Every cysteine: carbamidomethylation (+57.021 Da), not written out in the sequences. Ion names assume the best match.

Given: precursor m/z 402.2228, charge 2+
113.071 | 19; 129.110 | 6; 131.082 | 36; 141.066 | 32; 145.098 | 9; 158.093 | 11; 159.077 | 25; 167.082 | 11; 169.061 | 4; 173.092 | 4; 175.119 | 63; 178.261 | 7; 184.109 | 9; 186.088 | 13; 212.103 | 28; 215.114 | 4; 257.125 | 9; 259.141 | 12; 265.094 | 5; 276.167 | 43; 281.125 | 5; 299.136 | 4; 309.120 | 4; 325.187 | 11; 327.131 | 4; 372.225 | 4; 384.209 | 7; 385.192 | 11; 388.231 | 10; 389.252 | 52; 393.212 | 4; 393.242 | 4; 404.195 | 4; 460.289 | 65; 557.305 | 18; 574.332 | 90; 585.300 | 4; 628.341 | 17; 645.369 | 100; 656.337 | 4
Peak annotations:
175.119 → y1
276.167 → y2
389.252 → y3
460.289 → y4
574.332 → y5
645.369 → y6
159.077 → b2
158.093 → y1-NH3
259.141 → y2-NH3
372.225 → y3-NH3
557.305 → y5-NH3
628.341 → y6-NH3
141.066 → b2-H2O
212.103 → b3-H2O
327.131 → b4-NH3
131.082 → a2
145.098 → internal TA-CO
173.092 → internal TA
186.088 → internal AN
257.125 → internal ANA
Peptide call: GTANALTR
ID confidence: 0.99
Modifications: none
Intensity explained: 82%
Cleavages seen: 6 of 7
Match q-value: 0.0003
Order not shown by the fragments: G1-T2

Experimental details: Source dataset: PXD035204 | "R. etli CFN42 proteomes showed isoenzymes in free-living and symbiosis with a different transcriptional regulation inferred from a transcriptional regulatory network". The sample was obtained from Rhizobium etli CFN 42. The sample: strain: CFN42; material: free-living cells; setting: free-living culture; time: 6 h growth; medium: minimal medium with ammonium chloride and succinate. Cleaved with trypsin. Instrument: LTQ; fragmentation: HCD.